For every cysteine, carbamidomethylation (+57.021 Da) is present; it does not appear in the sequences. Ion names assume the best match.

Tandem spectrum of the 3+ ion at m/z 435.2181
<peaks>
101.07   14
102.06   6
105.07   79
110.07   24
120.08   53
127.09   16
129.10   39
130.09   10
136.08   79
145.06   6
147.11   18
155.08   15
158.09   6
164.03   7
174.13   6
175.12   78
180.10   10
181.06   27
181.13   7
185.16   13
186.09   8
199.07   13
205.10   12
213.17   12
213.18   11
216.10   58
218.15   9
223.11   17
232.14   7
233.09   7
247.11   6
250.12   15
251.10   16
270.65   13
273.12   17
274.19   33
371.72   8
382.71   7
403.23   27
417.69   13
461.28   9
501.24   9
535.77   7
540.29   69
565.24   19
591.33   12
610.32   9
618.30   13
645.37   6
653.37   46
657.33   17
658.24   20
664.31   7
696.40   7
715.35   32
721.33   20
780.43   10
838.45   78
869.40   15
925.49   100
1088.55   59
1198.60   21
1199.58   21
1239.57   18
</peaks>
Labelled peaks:
101.07	Q immonium
102.06	E immonium
110.07	H immonium
136.08	Y immonium
145.06	int(SG)
158.09	y1-17
175.12	y1
186.09	int(GQ)
199.07	b2-17
216.10	b2
223.11	int(YS-28)
233.09	int(YS-18)
251.10	int(YS)
270.65	y4(2+)
273.12	int(SGQ)
274.19	y2
382.71	y6-17(2+)
403.23	y3
535.77	y9-18(2+)
540.29	y4
653.37	y5
838.45	y7
925.49	y8
1088.55	y9
1198.60	y10-18
1199.58	y10-17
Peptide: SQYSGQLHEVR
Probability: 0.99
Molecular formula: C55H86N18O19; Precursor error: +0.6 ppm; Matched intensity: 57%; Bonds covered: 8 of 10; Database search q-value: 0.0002; Precursor neutral mass: 1302.632 Da

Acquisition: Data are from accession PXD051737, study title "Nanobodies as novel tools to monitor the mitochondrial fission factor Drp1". The material is from Homo sapiens. Sample details: strain: U2OS; material: cell lysate pull-down (bound fraction); extract: nanotrap immunoprecipitation. Enzyme: trypsin. The instrument in this experiment was Q Exactive HF. Fragments with a clear isotope pattern were recalculated as singly charged ions.